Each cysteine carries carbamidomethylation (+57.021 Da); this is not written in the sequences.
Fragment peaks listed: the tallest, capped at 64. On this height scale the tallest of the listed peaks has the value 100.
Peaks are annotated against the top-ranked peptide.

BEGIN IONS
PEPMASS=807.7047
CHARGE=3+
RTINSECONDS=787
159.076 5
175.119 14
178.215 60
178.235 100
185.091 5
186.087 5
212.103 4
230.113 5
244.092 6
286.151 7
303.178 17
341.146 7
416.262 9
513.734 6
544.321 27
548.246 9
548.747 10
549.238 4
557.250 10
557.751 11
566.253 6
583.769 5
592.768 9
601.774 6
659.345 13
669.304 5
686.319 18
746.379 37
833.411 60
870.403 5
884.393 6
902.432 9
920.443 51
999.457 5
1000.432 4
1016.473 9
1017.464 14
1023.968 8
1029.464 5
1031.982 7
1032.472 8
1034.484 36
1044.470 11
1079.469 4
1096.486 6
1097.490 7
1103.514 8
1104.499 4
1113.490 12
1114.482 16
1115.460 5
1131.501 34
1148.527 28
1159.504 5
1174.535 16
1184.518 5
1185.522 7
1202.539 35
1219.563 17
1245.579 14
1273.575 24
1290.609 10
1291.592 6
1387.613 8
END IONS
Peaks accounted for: 175.119: y1 +R | 303.178: y2 +Q | 416.262: y3 +I | 544.321: y4 +Q | 659.345: y5 +D | 746.379: y6 +S | 833.411: y7 +S | 920.443: y8 +S | 1034.484: y9 +N | 1148.527: y10 +N | 1219.563: y11 +A | 1290.609: y12 +A | 1031.982: y20^2 | 230.113: b3 +AGT | 686.319: b7 | 870.403: b9 +PS | 1044.470: b11 +SS | 1131.501: b12 +S | 566.253: b12^2 | 1202.539: b13 +A | 601.774: b13^2 | 1273.575: b14 +A | 1387.613: b15 +N | 286.151: y2-NH3 | 902.432: y8-H2O | 1016.473: y9-H2O | 1017.464: y9-NH3 | 212.103: b3-H2O | 341.146: b4-H2O | 513.734: b11-H2O^2 | 1113.490: b12-H2O | 1114.482: b12-NH3 | 557.250: b12-H2O^2 | 1184.518: b13-H2O | 1185.522: b13-NH3 | 592.768: b13-H2O^2 | 1103.514: a12 | 1245.579: a14 | 159.076: GT internal | 185.091: PS internal | 186.087: AN internal | 244.092: EN internal | 557.751: b12-H2O^2 M+1
Matches: {"AGTENGRPSSSSAANNSSSDQIQR": "99%"}
Chemical formula: C92H153N35O42; Calculated monoisotopic mass: 2420.0912 Da; Precursor mass error: +0.4 ppm; Share of listed intensity explained: 69%; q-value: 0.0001; Order taken from the database: A1-T3, N5-R7, P8-S9

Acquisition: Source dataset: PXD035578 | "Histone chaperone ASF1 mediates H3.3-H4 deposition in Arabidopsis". Source species: Arabidopsis thaliana. The sample: strain: Col-0; method: IP-MS, 140 min gradient, Orbitrap. Enzymatic digestion was performed using trypsin. Ion dissociation was performed by HCD.